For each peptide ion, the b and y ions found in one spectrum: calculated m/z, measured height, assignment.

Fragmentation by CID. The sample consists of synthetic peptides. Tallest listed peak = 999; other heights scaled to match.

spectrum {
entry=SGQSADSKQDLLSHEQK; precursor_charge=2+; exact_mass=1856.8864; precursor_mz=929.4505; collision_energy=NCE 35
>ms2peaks
273.119 [21] <b3>
275.171 [32] <y2>
360.151 [74] <b4>
404.214 [53] <y3>
431.188 [53] <b5>
541.273 [210] <y4>
546.215 [179] <b6>
613.330 [21] <y10^2+>
615.802 [63] <b12^2+>
628.305 [778] <y5>
633.247 [53] <b7>
656.846 [95] <y11^2+>
714.360 [84] <y12^2+>
727.847 [42] <b14^2+>
741.389 [431] <y6>
749.878 [84] <y13^2+>
761.342 [137] <b8>
792.368 [231] <b15^2+>
793.394 [242] <y14^2+>
854.473 [768] <y7>
856.398 [747] <b16^2+>
857.424 [63] <y15^2+>
885.935 [74] <y16^2+>
889.401 [263] <b9>
969.500 [358] <y8>
1004.428 [662] <b10>
1097.559 [358] <y9>
1117.512 [273] <b11>
1225.654 [210] <y10>
1230.596 [536] <b12>
1312.686 [999] <y11>
1317.628 [242] <b13>
1427.713 [273] <y12>
1454.687 [221] <b14>
1498.750 [74] <y13>
1583.730 [337] <b15>
1585.782 [74] <y14>
}

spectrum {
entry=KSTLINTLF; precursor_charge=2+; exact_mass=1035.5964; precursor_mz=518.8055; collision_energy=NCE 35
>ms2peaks
166.086 [290] <y1>
215.637 [10] <b4^2+>
216.134 [10] <b2>
279.170 [50] <y2>
329.200 [50] <b6^2+>
380.218 [130] <y3>
430.266 [50] <b4>
436.266 [370] <b8^2+>
494.261 [190] <y4>
543.350 [270] <b5>
607.345 [40] <y5>
657.393 [50] <b6>
758.441 [210] <b7>
871.525 [999] <b8>
}

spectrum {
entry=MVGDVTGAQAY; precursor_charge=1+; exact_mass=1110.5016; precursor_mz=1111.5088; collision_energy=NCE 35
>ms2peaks
381.177 [20] <y3>
403.165 [10] <b4>
502.233 [10] <b5>
509.235 [20] <y5>
603.281 [50] <b6>
610.283 [120] <y6>
660.302 [30] <b7>
709.352 [30] <y7>
731.339 [190] <b8>
824.378 [60] <y8>
859.398 [390] <b9>
881.400 [100] <y9>
930.435 [999] <b10>
980.468 [10] <y10>
}

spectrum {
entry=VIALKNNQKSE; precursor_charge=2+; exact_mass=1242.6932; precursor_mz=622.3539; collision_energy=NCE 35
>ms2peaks
213.160 [210] <b2>
235.092 [80] <y2>
284.197 [310] <b3>
360.170 [10] <y6^2+>
363.187 [120] <y3>
397.281 [120] <b4>
424.217 [90] <y7^2+>
441.264 [10] <b8^2+>
480.759 [170] <y8^2+>
491.246 [80] <y4>
505.311 [160] <b9^2+>
516.278 [999] <y9^2+>
525.376 [60] <b5>
548.827 [769] <b10^2+>
572.820 [390] <y10^2+>
605.289 [280] <y5>
639.419 [90] <b6>
719.332 [380] <y6>
753.462 [60] <b7>
847.427 [360] <y7>
881.520 [300] <b8>
960.511 [200] <y8>
1009.615 [120] <b9>
1031.548 [480] <y9>
1096.647 [20] <b10>
1144.632 [20] <y10>
}

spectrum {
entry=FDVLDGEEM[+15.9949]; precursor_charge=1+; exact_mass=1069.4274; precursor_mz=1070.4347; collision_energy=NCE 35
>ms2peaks
362.171 [40] <b3>
424.138 [10] <y3>
475.255 [40] <b4>
481.160 [260] <y4>
590.282 [180] <b5>
596.187 [450] <y5>
647.304 [60] <b6>
709.271 [519] <y6>
776.346 [799] <b7>
808.339 [220] <y7>
905.389 [999] <b8>
923.366 [20] <y8>
}

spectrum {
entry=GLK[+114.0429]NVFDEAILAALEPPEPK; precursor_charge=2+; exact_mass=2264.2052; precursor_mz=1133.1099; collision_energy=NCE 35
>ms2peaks
413.251 [50] <b3>
470.261 [40] <y4>
527.294 [20] <b4>
567.314 [999] <y5>
626.362 [100] <b5>
696.356 [130] <y6>
728.893 [20] <b13^2+>
773.430 [80] <b6>
809.440 [140] <y7>
880.477 [380] <y8>
888.457 [80] <b7>
951.515 [350] <y9>
1011.531 [20] <b18^2+>
1017.500 [60] <b8>
1048.057 [150] <y18^2+>
1060.057 [20] <b19^2+>
1064.599 [420] <y10>
1088.537 [130] <b9>
1104.599 [60] <y19^2+>
1177.683 [200] <y11>
1201.621 [250] <b10>
1248.720 [130] <y12>
1314.705 [230] <b11>
1377.762 [160] <y13>
1385.742 [280] <b12>
1456.779 [170] <b13>
1492.789 [160] <y14>
1569.864 [240] <b14>
1639.858 [330] <y15>
1698.906 [859] <b15>
1738.926 [60] <y16>
1852.969 [110] <y17>
}

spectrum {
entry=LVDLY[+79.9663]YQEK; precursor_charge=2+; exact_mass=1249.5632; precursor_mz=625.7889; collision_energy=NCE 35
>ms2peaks
213.160 [110] <b2>
276.155 [20] <y2>
328.187 [160] <b3>
404.214 [10] <y3>
405.657 [10] <y5^2+>
441.271 [70] <b4>
462.199 [20] <y6^2+>
519.713 [190] <y7^2+>
567.277 [160] <y4>
569.247 [260] <y8^2+>
684.300 [90] <b5>
810.307 [390] <y5>
847.364 [20] <b6>
923.391 [190] <y6>
975.422 [30] <b7>
1038.418 [999] <y7>
1104.465 [60] <b8>
1137.486 [20] <y8>
}

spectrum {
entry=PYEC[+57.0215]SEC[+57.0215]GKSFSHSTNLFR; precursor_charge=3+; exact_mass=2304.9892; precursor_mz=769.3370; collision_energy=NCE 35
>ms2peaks
261.123 [73] <b2>
322.187 [29] <y2>
390.166 [103] <b3>
435.271 [44] <y3>
437.730 [88] <y7^2+>
481.246 [29] <y8^2+>
549.314 [59] <y4>
550.197 [88] <b4>
554.780 [15] <y9^2+>
556.213 [29] <b9^2+>
598.296 [147] <y10^2+>
599.729 [59] <b10^2+>
637.229 [88] <b5>
650.362 [147] <y5>
662.344 [162] <y11^2+>
673.263 [162] <b11^2+>
690.855 [264] <y12^2+>
716.779 [250] <b12^2+>
737.394 [999] <y6>
785.308 [191] <b13^2+>
828.825 [103] <b14^2+>
835.391 [118] <y14^2+>
874.453 [220] <y7>
878.907 [235] <y15^2+>
879.348 [191] <b15^2+>
926.302 [88] <b7>
936.370 [73] <b16^2+>
958.923 [691] <y16^2+>
961.485 [162] <y8>
983.323 [73] <b8>
992.912 [88] <b17^2+>
1023.444 [514] <y17^2+>
1066.446 [103] <b18^2+>
1104.975 [353] <y18^2+>
1108.553 [103] <y9>
1111.418 [88] <b9>
1195.585 [88] <y10>
1198.450 [15] <b10>
1345.519 [29] <b11>
1432.551 [15] <b12>
}

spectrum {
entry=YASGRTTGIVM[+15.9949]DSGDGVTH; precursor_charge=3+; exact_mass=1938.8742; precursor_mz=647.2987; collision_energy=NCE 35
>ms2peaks
207.111 [50] <y4^2+>
235.108 [50] <b2>
257.124 [40] <y2>
322.140 [10] <b3>
413.214 [80] <y4>
454.235 [120] <b9^2+>
467.682 [320] <y9^2+>
503.769 [200] <b10^2+>
517.216 [340] <y10^2+>
528.241 [70] <y5>
535.262 [20] <b5>
573.758 [20] <y11^2+>
577.287 [170] <b11^2+>
585.263 [250] <y6>
602.269 [50] <y12^2+>
634.801 [100] <b12^2+>
636.310 [110] <b6>
672.295 [190] <y7>
678.317 [220] <b13^2+>
703.317 [20] <y14^2+>
706.827 [40] <b14^2+>
737.358 [40] <b7>
764.341 [80] <b15^2+>
781.367 [10] <y15^2+>
787.322 [470] <y8>
792.852 [20] <b16^2+>
794.379 [40] <b8>
809.878 [80] <y16^2+>
842.386 [50] <b17^2+>
853.394 [999] <y17^2+>
888.913 [50] <y18^2+>
892.910 [30] <b18^2+>
907.463 [430] <b9>
934.357 [370] <y9>
1006.532 [200] <b10>
1033.426 [120] <y10>
}

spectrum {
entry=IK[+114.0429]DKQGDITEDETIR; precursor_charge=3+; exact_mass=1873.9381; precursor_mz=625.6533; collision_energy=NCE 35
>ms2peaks
288.203 [40] <y2>
356.229 [110] <b2>
364.208 [20] <b5^2+>
389.251 [130] <y3>
392.719 [40] <b6^2+>
432.209 [140] <y7^2+>
450.233 [320] <b7^2+>
471.256 [70] <b3>
488.751 [40] <y8^2+>
506.775 [529] <b8^2+>
518.293 [300] <y4>
557.299 [390] <b9^2+>
574.775 [10] <y10^2+>
599.351 [100] <b4>
633.320 [509] <y5>
638.804 [10] <y11^2+>
679.333 [210] <b11^2+>
702.852 [40] <y12^2+>
727.410 [70] <b5>
743.855 [50] <b12^2+>
760.365 [609] <y13^2+>
762.363 [729] <y6>
784.431 [50] <b6>
794.378 [40] <b13^2+>
850.921 [60] <b14^2+>
863.411 [999] <y7>
881.434 [250] <y14^2+>
899.458 [200] <b7>
976.495 [160] <y8>
1012.542 [160] <b8>
1091.521 [20] <y9>
1113.590 [20] <b9>
1148.543 [40] <y10>
}

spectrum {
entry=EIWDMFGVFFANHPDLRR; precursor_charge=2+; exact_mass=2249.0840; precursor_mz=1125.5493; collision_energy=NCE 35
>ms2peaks
444.304 [170] <y3>
544.240 [20] <b4>
559.331 [10] <y4>
563.299 [10] <y9^2+>
636.833 [20] <y10^2+>
656.384 [40] <y5>
675.281 [10] <b5>
686.368 [20] <y11^2+>
714.878 [30] <y12^2+>
788.413 [50] <y13^2+>
793.443 [30] <y6>
822.349 [20] <b6>
846.387 [80] <b14^2+>
853.933 [999] <y14^2+>
879.371 [20] <b7>
903.901 [20] <b15^2+>
907.486 [10] <y7>
911.446 [60] <y15^2+>
960.443 [50] <b16^2+>
978.523 [50] <y8>
1004.486 [50] <y16^2+>
1038.493 [40] <b17^2+>
1061.028 [230] <y17^2+>
1272.660 [40] <y10>
1428.750 [20] <y12>
1594.715 [60] <b13>
1806.794 [160] <b15>
}